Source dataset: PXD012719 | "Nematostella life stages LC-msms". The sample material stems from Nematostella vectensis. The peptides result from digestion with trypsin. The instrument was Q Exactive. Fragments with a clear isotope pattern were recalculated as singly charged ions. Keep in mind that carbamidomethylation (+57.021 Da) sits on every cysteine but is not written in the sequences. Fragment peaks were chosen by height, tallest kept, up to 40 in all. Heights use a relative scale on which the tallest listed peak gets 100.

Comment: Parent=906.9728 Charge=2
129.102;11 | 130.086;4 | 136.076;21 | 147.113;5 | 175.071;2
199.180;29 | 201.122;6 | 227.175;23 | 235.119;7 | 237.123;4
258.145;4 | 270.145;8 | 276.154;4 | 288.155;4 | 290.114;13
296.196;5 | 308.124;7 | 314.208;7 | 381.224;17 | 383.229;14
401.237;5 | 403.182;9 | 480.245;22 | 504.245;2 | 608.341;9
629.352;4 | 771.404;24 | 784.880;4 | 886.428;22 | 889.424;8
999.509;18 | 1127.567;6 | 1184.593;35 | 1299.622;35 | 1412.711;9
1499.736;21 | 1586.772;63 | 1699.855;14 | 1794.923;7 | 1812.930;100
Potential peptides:
#1 ILSSLDGQIDYKGFEK (prob. 99%)
Mods: none; Elemental formula: C82H129N19O27; Intensity explained: 89%; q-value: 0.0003; Measured neutral mass: 1811.931 Da; Stretches of unproven order: G13-F14
Interpreted peaks:
129.102  y1-H2O
130.086  y1-NH3
136.076  imm(Y)
147.113  y1
175.071  SS internal
199.180  a2
201.122  LS internal
227.175  b2
258.145  y2-H2O
270.145  LSS-H2O internal
276.154  y2
288.155  LSS internal
296.196  b3-H2O
314.208  b3
383.229  b4-H2O
401.237  b4
403.182  SSLD internal
480.245  y4
608.341  y5
629.352  b6
771.404  y6
784.880  y14-H2O^2+
886.428  y7
999.509  y8
1127.567  y9
1184.593  y10
1299.622  y11
1412.711  y12
1499.736  y13
1586.772  y14
1699.855  y15
1812.930  parent